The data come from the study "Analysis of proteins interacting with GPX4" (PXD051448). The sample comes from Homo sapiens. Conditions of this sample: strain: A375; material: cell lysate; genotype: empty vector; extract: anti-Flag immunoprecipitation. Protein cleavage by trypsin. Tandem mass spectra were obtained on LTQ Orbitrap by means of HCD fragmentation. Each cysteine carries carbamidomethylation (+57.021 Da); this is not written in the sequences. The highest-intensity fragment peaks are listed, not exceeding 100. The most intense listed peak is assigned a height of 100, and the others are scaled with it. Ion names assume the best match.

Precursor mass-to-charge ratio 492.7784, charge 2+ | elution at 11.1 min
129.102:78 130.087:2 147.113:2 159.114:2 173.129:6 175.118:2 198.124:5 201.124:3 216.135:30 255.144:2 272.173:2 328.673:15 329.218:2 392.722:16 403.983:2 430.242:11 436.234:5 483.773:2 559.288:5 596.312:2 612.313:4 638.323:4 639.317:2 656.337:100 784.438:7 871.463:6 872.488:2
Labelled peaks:
a2	173.129
y1	175.118
int(SK-H2O)	198.124
b2	201.124
int(SK)	216.135
y2-NH3	255.144
y2	272.173
y6++	328.673
b3	329.218
y7++	392.722
y4	430.242
y8++	436.234
parent-H2O++	483.773
y5	559.288
y6-H2O	638.323
y6-NH3	639.317
y6	656.337
y7	784.438
y8	871.463
Top candidate: ISKPEGTPR (very strong, 99%)
Modifications: none; Formula: C42H73N13O14; Precursor mass error: +2.3 ppm; Backbone bonds with an ion: 7 of 8; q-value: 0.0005